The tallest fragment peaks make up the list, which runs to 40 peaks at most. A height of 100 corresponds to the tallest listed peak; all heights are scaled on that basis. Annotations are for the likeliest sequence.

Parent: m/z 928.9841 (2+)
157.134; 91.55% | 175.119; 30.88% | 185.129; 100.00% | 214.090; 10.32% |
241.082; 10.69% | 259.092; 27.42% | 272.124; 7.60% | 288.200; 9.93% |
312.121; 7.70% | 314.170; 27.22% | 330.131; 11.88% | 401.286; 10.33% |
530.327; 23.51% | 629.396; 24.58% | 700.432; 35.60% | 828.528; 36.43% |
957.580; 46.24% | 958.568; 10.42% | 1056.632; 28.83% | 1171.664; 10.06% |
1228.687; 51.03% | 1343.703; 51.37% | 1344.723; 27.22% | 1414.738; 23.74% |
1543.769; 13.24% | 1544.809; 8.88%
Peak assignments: y1 +R = 175.119 | y2 +L = 288.200 | y3 +I = 401.286 | y4 +E = 530.327 | y5 +V = 629.396 | y6 +A = 700.432 | y7 +K = 828.528 | y8 +E = 957.580 | y9 +V = 1056.632 | y10 +D = 1171.664 | y11 +G = 1228.687 | y12 +D = 1343.703 | y13 +A = 1414.738 | b2 +AL = 185.129 | b3 +E = 314.170 | a2 = 157.134 | internal EE-H2O = 241.082 | internal EE = 259.092 | internal GDV = 272.124 | internal EEA = 330.131
Leading candidate: ALEEADGDVEKAVEILR
Reliability: very high, 99%
PTMs: none | Calculated monoisotopic mass: 1855.9527 Da | Precursor mass error: +0.5 ppm | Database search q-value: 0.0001 | Protein: Elongation factor Ts (tsf, A0A4Y3QPW3) | Position in protein: 26-42 | Precursor neutral mass: 1855.954 Da | Residues whose order the peaks leave open: A1-L2

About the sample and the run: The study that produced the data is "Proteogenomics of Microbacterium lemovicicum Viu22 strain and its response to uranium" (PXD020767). Sample: Microbacterium sp. LEw-1055. Sample details: strain: Viu22. Peptides were produced with trypsin as the protease. For these measurements the instrument was Q Exactive HF.